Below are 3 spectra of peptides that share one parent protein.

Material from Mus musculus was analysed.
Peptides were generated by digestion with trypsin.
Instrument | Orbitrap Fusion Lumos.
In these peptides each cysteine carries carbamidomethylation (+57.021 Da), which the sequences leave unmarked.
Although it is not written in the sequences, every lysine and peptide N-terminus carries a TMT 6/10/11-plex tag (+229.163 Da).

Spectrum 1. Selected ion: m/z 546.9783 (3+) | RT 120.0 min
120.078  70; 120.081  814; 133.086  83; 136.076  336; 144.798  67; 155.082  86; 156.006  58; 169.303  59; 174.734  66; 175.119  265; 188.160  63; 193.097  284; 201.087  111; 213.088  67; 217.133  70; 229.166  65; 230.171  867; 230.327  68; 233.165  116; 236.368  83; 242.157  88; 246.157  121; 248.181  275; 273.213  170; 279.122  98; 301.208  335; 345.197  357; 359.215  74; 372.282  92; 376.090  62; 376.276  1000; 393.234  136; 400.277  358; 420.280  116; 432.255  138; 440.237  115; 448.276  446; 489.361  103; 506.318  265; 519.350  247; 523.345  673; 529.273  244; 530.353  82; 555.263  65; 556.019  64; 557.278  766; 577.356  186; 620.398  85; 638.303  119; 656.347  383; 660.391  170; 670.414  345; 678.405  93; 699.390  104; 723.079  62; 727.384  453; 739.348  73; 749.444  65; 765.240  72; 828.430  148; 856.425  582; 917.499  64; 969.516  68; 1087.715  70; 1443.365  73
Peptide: DPDVAELFFK
Estimated probability: 0.99
Alternatives: nothing close
Peak labels: y1 376.28 | y2 523.35 | y3 670.41 | b1 345.20 | b3 557.28 | b4 656.35 | b5 727.38 | b6 856.43 | b7 969.52 | y2-NH3 506.32 | a5 699.39 | a6 828.43 | int. AE 201.09 | int. PD 213.09 | F immonium 120.08 | cleaved tag 230.17

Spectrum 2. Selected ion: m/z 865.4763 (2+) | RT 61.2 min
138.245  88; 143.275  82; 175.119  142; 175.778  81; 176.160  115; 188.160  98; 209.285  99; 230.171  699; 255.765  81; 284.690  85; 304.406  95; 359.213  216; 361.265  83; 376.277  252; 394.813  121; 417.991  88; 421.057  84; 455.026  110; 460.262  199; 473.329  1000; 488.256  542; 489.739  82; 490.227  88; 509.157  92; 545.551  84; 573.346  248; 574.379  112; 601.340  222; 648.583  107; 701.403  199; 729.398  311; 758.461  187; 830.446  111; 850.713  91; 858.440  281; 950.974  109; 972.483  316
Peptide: EELQENPSTPK
Estimated probability: 0.99
Alternatives: nothing close
Peak labels: y1 376.28 | y2 473.33 | y3 574.38 | y5 758.46 | b1 359.21 | b2 488.26 | b3 601.34 | b4 729.40 | b5 858.44 | b6 972.48 | a2 460.26 | a3 573.35 | a4 701.40 | a5 830.45 | cleaved tag 230.17

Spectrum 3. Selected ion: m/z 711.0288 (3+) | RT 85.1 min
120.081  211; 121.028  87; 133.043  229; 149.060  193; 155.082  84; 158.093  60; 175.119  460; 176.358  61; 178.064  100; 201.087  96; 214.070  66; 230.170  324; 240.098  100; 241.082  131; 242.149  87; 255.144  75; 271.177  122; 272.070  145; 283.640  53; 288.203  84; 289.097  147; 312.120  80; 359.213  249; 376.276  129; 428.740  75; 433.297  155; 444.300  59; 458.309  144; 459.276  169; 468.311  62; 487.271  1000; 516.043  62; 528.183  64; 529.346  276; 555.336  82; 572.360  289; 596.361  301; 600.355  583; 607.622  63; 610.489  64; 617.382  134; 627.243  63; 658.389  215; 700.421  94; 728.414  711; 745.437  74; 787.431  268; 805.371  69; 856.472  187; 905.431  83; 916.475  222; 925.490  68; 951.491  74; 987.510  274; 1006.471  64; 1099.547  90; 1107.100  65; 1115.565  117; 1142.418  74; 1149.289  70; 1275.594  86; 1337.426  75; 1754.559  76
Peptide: EQLQQCQAEEEAGLLR
Estimated probability: 0.99
Alternatives: nothing close
Peak labels: y1 175.12 | y2 288.20 | y4 458.31 | y5 529.35 | y6 658.39 | y7 787.43 | y8 916.48 | y9 987.51 | y10 1115.57 | y11 1275.59 | b1 359.21 | b2 487.27 | b3 600.36 | b4 728.41 | b5 856.47 | y1-NH3 158.09 | y2-NH3 271.18 | a2 459.28 | a3 572.36 | a4 700.42 | int. AE 201.09 | int. QL 242.15 | int. QC 289.10 | C(cam) immonium 133.04 | cleaved tag 230.17

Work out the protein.
Serine/threonine-protein kinase TAO2 (Taok2, Q6ZQ29).

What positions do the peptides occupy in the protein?
DPDVAELFFK (12-21), EELQENPSTPK (603-613), EQLQQCQAEEEAGLLR (625-640).

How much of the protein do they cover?
They cover 37 of 1240 residues (3%).